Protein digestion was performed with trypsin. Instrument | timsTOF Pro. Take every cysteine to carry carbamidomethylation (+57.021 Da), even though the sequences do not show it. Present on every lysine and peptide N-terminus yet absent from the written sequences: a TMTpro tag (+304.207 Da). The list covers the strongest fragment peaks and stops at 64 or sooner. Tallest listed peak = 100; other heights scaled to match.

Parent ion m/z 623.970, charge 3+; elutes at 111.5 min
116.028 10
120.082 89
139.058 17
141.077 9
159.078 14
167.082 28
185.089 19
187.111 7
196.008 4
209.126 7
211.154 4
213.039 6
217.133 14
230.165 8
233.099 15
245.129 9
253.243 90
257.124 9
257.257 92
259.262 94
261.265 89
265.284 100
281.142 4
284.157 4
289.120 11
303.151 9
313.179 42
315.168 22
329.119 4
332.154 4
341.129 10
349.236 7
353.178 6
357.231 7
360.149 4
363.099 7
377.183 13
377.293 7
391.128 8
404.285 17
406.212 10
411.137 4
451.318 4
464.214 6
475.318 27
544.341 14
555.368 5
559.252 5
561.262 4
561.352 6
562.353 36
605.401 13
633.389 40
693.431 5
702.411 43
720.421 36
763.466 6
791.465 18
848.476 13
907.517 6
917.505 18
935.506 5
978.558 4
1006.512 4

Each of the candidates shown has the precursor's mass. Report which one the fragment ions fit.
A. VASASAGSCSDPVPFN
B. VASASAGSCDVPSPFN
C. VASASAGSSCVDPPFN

B

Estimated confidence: very strong, 99%
Labelled peaks: 377.183 is y3; 464.214 is y4; 561.262 is y5; 404.285 is b1; 475.318 is b2; 562.353 is b3; 633.389 is b4; 720.421 is b5; 791.465 is b6; 848.476 is b7; 935.506 is b8; 360.149 is y3-NH3; 544.341 is b3-H2O; 702.411 is b5-H2O; 917.505 is b8-H2O; 763.466 is a6; 907.517 is a8; 363.099 is internal SCD; 120.082 is Imm-F